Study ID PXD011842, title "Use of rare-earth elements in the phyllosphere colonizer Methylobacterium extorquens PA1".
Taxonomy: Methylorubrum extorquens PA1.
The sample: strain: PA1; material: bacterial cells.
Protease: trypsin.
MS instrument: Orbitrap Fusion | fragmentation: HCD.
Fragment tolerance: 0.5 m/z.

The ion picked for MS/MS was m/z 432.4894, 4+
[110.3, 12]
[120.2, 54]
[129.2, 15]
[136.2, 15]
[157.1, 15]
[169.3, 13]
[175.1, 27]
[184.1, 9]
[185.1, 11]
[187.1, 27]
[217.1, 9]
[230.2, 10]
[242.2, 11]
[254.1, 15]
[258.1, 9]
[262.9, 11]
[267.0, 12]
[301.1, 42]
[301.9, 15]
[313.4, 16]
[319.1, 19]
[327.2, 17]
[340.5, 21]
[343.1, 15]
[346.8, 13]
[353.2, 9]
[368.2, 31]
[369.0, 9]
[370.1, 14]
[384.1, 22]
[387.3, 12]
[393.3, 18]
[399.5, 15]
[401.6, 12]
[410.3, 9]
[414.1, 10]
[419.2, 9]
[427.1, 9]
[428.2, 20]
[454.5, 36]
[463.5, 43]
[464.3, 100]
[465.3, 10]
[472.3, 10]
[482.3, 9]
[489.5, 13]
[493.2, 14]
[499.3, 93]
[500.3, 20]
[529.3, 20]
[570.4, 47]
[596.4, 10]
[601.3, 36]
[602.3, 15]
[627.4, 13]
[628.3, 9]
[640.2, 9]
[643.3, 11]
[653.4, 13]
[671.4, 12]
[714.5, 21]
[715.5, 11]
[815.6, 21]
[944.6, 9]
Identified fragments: y(1) +R 175.1; y(3) +FA 393.3; y(4) +A 464.3; y(5) +H 601.3; y(5)(2+) 301.1; y(6) +L 714.5; y(7) +T 815.6; y(8)(2+) +Q 472.3; b(3) +RGL 327.2; b(5) +GD 499.3; b(6) +A 570.4; b(7) +T 671.4; y(1)-H2O 157.1; y(8)-H2O(2+) 463.5; b(7)-H2O 653.4; a(1) 129.2; precursor-H2O(4+) 428.2; immonium F 120.2; y(4) isotope 465.3; b(5) isotope 500.3; y(5) isotope 602.3; y(6) isotope 715.5
Call: RGLGDATLQTLHAFAR (99%)
Theoretical neutral mass: 1725.9275 Da
Backbone bonds with an ion: 11 of 15
Order taken from the database: R1-L3, G4-D5, F14-A15